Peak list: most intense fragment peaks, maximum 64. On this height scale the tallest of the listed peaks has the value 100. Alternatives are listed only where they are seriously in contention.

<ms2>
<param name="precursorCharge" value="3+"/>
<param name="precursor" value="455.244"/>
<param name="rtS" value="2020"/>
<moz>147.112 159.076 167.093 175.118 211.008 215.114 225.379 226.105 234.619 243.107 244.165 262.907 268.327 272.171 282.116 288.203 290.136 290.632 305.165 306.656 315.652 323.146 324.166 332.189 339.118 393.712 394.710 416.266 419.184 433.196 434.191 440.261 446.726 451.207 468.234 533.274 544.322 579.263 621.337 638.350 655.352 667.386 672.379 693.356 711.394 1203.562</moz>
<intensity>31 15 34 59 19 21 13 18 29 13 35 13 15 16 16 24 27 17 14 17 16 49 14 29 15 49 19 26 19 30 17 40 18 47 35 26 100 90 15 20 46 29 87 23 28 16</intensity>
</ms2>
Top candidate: [Carbamidomethyl]-HQQQLQQQLR
Conf.: 50%
Alternative assignments: H[Carbamidomethyl]QQQLQQQLR (prob. 20%); other (prob. 30%)
Marked peaks for the leading candidate:
ion	m/z
a1	167.093
y1	175.118
b3 2+	226.105
y2	288.203
b4 2+	290.136
b2	323.146
y3	416.266
b3-H2O	433.196
b3	451.207
y4	544.322
b4	579.263
y5-NH3	655.352
y5	672.379

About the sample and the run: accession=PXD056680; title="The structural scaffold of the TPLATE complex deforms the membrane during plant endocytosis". Species sampled: Arabidopsis thaliana. Protein cleavage by trypsin.